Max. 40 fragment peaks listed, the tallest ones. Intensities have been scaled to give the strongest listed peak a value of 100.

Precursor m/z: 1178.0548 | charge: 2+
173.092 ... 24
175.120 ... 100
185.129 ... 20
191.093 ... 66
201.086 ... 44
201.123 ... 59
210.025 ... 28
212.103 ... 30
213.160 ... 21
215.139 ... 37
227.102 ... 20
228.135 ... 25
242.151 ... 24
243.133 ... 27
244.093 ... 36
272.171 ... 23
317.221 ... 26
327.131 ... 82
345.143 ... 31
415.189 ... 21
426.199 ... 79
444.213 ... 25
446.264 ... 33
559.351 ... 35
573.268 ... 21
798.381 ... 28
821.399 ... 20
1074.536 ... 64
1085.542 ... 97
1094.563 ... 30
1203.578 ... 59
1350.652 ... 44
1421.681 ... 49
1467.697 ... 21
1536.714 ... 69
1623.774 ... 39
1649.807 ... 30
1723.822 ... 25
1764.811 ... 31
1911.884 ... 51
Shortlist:
1) DGATVFDLDAFDDEDGLIEAVK, probability 90%
Elemental formula: C103H155N23O40; Precursor error: +6.3 ppm; Bonds covered: 12 of 21; Protein match: Formaldehyde dismutase (fdm1, A0ABY3YVS7); Protein positions: 222-243; Observed mass: 2354.095 Da; Order not fixed by the main ion series: D1-A3, D12-L17, A20-K22
Assignments:
  173.092 AT internal
  201.086 EA internal
  201.123 TV internal
  215.139 IE-CO internal
  243.133 IE internal
  244.093 b3
  317.221 y3
  327.131 b4-H2O
  345.143 b4
  415.189 DLDA internal
  426.199 b5-H2O
  444.213 b5
  446.264 y4
  559.351 y5
  573.268 b6-H2O
  1203.578 y11
  1350.652 y12
  1421.681 y13
  1536.714 y14
  1649.807 y15
  1764.811 y16
  1911.884 y17

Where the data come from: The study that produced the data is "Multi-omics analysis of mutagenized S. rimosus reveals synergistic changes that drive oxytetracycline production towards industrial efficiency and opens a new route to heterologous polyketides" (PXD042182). The sample was obtained from Streptomyces rimosus subsp. rimosus. Sample conditions: material: cells. The proteins underwent trypsin digestion. The instrument in this experiment was Q Exactive HF. Fragment m/z values are singly charged equivalents where a charge could be assigned, and as recorded otherwise.